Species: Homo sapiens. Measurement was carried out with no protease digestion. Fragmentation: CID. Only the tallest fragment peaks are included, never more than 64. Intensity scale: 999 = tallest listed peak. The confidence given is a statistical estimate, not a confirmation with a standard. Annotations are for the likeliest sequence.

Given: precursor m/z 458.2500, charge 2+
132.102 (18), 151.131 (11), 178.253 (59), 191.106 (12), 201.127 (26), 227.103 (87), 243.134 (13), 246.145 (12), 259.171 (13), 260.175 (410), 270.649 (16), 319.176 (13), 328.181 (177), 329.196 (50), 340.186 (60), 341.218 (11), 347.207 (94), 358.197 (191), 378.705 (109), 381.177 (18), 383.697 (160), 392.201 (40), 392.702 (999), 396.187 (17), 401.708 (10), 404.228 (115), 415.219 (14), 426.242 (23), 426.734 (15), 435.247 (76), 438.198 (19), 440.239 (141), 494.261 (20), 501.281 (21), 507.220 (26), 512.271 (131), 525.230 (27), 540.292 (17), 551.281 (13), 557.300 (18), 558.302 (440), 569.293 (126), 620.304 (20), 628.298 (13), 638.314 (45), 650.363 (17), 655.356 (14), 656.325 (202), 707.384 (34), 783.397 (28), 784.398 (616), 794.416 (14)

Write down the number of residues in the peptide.
9 residues in total.

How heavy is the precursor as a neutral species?
Using (m/z − 1.00728) × 2, the mass is 914.485 Da.

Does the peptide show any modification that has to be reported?
Negative.

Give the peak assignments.
358.197	y(3) +LEP
415.219	y(4) +G
512.271	y(5) +P
569.293	y(6) +G
347.207	b(3) +KAF
404.228	b(4) +G
501.281	b(5) +P
558.302	b(6) +G
227.103	y(2)-H2O
340.186	y(3)-H2O
494.261	y(5)-H2O
551.281	y(6)-H2O
329.196	b(3)-H2O
540.292	b(6)-H2O
270.649	b(6)-H2O²⁺
783.397	b(8)-NH3
392.201	b(8)-NH3²⁺

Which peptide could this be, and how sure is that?
1. KAFGPGLEP (fairly confident, 95%)

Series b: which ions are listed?
b3, b4, b5 and b6.